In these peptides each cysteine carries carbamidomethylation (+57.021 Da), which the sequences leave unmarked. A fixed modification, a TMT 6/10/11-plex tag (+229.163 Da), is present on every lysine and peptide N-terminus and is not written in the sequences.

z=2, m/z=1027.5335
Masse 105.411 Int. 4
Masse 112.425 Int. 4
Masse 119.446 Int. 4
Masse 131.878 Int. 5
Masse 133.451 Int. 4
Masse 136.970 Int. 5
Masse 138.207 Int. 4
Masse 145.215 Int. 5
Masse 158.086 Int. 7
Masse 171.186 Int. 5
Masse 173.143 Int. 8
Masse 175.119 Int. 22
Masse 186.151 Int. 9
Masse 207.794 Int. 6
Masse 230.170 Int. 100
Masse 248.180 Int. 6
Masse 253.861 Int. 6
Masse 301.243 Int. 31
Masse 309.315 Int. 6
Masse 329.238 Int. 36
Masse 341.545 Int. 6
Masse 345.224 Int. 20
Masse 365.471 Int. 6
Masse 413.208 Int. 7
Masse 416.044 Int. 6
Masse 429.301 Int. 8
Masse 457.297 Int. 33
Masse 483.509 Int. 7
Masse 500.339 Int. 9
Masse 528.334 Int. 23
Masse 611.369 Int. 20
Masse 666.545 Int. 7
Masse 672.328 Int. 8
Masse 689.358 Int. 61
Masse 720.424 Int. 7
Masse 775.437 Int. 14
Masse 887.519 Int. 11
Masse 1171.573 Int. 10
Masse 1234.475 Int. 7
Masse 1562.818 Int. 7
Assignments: tag ion 230.170; y7 689.358; b1 329.238; b2 457.297; a1 301.243; b3 528.334; y1 175.119; y3 345.224; b4-CH4SO 611.369; b6-CH4SO 887.519; a3 500.339; a2 429.301; y7-NH3 672.328
Peptide: VQAM[Oxidation]YIWIDGTGEGLR, probability 0.90
Molecular formula: C89[13C]4H145N22[15N]O27S
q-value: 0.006
Taxon: Homo sapiens
Residues whose order the peaks leave open: M4-D9, G10-E13, G14-L15

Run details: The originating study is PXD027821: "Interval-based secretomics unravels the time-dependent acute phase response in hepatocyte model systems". Sample organism: Homo sapiens. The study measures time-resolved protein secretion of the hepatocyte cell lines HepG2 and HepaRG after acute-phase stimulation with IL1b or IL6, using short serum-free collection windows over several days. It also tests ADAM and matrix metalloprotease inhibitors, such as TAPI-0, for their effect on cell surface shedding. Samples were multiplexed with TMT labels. The sample was digested using trypsin. Acquisition was done on Q Exactive.